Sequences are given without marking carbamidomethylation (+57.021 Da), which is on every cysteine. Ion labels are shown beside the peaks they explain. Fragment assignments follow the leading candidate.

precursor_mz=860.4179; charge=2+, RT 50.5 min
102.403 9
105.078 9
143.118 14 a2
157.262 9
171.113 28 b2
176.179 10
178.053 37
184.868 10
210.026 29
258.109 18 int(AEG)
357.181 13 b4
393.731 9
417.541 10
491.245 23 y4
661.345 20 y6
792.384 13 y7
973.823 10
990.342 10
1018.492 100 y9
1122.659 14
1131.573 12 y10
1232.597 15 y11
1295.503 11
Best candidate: VAEGMTLPEMGLTQDK
Est. probability: 0.99
Next best: none found
Modifications: none | Calculated mass: 1718.8219 Da | Precursor error: -0.4 ppm | Share of listed intensity explained: 59% | Bond coverage: 8 of 15 | Neutral mass: 1718.821 Da | Order not fixed by the main ion series: V1-A2, E3-G4, P8-E9, G11-L12, T13-K16

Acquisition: Digestion enzyme: trypsin. Note that the data were acquired on Q Exactive with HCD fragmentation.